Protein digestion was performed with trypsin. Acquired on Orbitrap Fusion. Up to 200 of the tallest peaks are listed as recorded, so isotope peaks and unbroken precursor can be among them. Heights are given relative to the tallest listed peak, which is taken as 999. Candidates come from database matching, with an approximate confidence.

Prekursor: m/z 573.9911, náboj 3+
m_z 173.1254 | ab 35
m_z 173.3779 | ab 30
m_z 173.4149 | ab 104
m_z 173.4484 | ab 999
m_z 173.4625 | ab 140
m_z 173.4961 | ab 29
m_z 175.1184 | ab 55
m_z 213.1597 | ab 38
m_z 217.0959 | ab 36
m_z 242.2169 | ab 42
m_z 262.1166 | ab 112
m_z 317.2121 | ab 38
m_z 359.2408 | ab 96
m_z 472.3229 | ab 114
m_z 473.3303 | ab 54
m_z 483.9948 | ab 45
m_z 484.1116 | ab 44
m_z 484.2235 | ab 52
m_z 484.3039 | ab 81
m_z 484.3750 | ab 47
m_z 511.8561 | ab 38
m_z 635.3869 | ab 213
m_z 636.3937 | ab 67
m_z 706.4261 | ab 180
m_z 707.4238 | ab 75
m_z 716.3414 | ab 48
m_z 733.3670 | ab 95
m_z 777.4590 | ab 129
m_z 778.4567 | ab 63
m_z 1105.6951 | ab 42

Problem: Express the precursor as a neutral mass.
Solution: 1718.951 Da [(m/z − 1.00728) × 3].

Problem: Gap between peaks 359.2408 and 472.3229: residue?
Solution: With a residue mass of 113.0841, leucine or isoleucine (L/I) matches the gap of 113.0821.

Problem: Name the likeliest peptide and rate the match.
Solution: FNPFGLGPLAAYILAR
Match probability: 99%

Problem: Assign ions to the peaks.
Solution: y5 635.39; y6 706.43; y7 777.46; y4 472.32; b2 262.12; y3 359.24; b7 733.37; y6 iso1 707.42; y5 iso1 636.39; y7 iso1 778.46; y1 175.12; y4 iso1 473.33; b7-NH3 716.34

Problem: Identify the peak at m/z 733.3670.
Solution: m/z 733.3670: b7, the first 7 residues (FNPFGLG), charge 1+.

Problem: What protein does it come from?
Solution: Putative flagellar protein FliS (CLOSTASPAR_06221, C0DAB8, [Clostridium] asparagiforme), residues 275 to 290.

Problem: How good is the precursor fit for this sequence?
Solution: Theoretical m/z = 573.9909, thus error = +0.4 ppm.